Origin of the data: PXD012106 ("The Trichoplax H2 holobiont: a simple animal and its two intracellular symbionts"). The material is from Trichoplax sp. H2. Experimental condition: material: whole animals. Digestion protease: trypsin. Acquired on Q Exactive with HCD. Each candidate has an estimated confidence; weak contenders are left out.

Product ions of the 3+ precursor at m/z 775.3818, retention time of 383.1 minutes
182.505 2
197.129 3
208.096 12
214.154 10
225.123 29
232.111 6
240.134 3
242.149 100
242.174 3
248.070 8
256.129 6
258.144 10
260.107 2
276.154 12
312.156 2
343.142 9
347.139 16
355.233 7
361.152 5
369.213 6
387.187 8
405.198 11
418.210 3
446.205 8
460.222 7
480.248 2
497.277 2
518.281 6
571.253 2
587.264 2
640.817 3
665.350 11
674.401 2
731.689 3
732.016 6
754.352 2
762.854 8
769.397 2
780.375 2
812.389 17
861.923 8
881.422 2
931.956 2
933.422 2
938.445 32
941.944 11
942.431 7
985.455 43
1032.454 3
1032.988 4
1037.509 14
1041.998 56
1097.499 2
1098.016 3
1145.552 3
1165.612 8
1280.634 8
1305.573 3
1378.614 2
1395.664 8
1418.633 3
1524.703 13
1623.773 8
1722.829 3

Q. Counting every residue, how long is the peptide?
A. 20 residues long.

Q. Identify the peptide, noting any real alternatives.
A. LQISC[Carbamidomethyl]VVEDDKVGTDFLEEK (99%)

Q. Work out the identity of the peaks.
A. b2 242.149, y18^2+ 1041.998, y17^2+ 985.455, y8 938.445, b2-17 225.123, y14^2+ 812.389, int(SC[Carbamidomethyl]V) 347.139, y9 1037.509, y13 1524.703, y2 276.154, y16^2+ 941.944, y5 665.350, y3 405.198, y2-18 258.144, a2 214.154, int(ISC[Carbamidomethyl]-18) 343.142, y13^2+ 762.854, int(SC[Carbamidomethyl]VV) 446.205, y14 1623.773, y12 1395.664, y3-18 387.187, int(SC[Carbamidomethyl]) 248.070, y11 1280.634, y10 1165.612, y15^2+ 861.923, b3 355.233, int(ISC[Carbamidomethyl]V) 460.222, int(C[Carbamidomethyl]V-28) 232.111, y4 518.281, int(ISC[Carbamidomethyl]) 361.152, y18-18^2+ 1032.988, y15 1722.829, y11^2+ 640.817, y16-17^2+ 933.422, y7 881.422, int(C[Carbamidomethyl]V) 260.107, y6 780.375

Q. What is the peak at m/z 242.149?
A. It is b2 at m/z 242.149: the first 2 residues (LQ), charge 1+.

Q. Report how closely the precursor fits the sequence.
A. From the calculated m/z, 775.3824, an error of -0.8 ppm follows.

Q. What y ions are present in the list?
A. y2, y3, y4, y5, y6, y7, y8, y9, y10, y11, y12, y13, y14, y15, y16, y17 and y18.